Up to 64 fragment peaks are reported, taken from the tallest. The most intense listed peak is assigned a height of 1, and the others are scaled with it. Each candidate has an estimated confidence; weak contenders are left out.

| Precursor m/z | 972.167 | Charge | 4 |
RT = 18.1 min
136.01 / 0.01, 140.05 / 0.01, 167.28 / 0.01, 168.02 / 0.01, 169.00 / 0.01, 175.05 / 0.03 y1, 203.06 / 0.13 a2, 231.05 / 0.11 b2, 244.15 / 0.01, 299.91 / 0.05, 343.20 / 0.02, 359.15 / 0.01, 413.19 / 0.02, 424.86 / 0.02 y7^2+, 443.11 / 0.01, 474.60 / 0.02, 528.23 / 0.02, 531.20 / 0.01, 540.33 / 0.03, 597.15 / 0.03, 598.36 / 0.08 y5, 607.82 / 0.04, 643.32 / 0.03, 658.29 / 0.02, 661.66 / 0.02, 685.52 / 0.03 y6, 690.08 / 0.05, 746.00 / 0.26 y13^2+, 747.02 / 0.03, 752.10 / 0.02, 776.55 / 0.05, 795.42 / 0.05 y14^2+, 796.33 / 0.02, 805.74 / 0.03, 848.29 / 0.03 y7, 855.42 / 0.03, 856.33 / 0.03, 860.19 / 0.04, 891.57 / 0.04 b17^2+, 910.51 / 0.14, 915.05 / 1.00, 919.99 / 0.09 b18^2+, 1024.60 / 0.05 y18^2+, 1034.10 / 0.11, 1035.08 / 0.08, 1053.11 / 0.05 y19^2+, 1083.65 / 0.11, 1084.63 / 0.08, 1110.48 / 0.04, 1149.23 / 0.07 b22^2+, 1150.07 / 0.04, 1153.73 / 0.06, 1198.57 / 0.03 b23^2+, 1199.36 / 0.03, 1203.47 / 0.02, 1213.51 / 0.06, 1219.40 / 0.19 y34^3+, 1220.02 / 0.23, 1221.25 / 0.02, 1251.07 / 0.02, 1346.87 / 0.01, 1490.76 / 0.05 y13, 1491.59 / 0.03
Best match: TEPTEDSGSHHSSEGNEGTEVEVPAEDDDYSPPTKR, probability 0.99
PTMs: none
Theoretical neutral mass: 3884.6369 Da
Bond coverage: 9 of 35
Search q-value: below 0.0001
Protein match: General transcription factor II I (Gtf2i, G3UYJ6)
Protein positions: 206-241
Species: Mus musculus
Precursor neutral mass: 3884.639 Da

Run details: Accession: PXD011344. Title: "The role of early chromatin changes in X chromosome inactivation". Sample origin: Mus musculus. Experimental condition: strain: TX1072 female embryonic stem cell line or derived clone; material: embryonic stem cell nuclear extract; extract: anti-FLAG immunoprecipitation, on-bead digest. Digestion enzyme: trypsin. Acquisition details: instrument Orbitrap Fusion, fragmentation HCD. Fragments were measured at unit resolution, so match them within 0.5 m/z.